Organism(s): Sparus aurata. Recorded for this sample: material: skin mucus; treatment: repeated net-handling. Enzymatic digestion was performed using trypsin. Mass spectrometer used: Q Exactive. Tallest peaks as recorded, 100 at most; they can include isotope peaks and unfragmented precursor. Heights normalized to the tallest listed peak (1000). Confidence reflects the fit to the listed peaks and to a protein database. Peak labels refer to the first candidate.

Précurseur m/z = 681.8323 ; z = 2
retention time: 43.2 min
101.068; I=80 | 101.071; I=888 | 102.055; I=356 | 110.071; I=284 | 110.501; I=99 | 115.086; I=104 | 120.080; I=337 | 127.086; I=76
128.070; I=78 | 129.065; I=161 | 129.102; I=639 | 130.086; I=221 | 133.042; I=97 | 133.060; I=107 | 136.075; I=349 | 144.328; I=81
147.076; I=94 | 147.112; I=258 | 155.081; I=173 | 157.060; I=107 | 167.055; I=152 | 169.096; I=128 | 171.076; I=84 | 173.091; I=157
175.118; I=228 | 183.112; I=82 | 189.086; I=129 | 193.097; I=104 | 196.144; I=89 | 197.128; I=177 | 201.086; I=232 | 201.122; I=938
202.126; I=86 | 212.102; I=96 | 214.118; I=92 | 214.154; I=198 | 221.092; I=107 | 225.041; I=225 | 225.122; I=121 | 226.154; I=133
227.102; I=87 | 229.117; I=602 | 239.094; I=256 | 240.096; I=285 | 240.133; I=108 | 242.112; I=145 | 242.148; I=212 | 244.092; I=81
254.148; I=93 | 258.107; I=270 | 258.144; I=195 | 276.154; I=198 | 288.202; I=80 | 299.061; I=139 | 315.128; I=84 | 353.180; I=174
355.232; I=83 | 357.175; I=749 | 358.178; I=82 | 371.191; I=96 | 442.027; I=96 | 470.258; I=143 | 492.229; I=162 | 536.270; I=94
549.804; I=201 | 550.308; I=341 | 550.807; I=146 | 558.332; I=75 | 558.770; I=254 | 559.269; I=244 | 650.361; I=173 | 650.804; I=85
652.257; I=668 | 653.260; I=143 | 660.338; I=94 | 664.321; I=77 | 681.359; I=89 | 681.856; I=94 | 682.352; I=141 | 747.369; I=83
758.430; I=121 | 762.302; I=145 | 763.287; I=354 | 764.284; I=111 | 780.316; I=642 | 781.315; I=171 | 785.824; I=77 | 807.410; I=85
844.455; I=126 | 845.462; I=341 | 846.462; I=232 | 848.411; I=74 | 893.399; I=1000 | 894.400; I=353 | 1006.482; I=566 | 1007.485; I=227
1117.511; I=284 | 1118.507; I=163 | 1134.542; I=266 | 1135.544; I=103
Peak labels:
- immonium Q, 101.071
- immonium E, 102.055
- y1-H2O+, 129.102
- y1-NH3+, 130.086
- immonium C(cam), 133.042
- y1+, 147.112
- a2+, 201.122
- a2+ 13C, 202.126
- b2+, 229.117
- y2-H2O+, 258.144
- y2+, 276.154
- int(EQL-H2O), 353.180
- int(QLL), 355.232
- b3+, 357.175
- b3+ 13C, 358.178
- int(EQL), 371.191
- b4+, 470.258
- y4+, 492.229
- y9-H2O++, 558.770
- y9-H2O++ 13C, 559.269
- y5+, 652.257
- y5+ 13C, 653.260
- y6-H2O+, 762.302
- y6-NH3+, 763.287
- y6-NH3+ 13C, 764.284
- y6+, 780.316
- y6+ 13C, 781.315
- y7+, 893.399
- y7+ 13C, 894.400
- y8+, 1006.482
- y8+ 13C, 1007.485
- y9-NH3+, 1117.511
- y9-NH3+ 13C, 1118.507
- y9+, 1134.542
- y9+ 13C, 1135.544
Candidates:
1. VEQLLQC[Carbamidomethyl]SEEK (confidence 99%)
Elemental formula: C56H95N15O22S
Cleavages seen: 8 of 10
Protein match: Periplakin (PPL, A0A671V0I1)
Protein positions: 600-610
Taxon: Sparus aurata
Neutral mass: 1361.650 Da
Residues the ladder does not order: V1-E2, S8-E9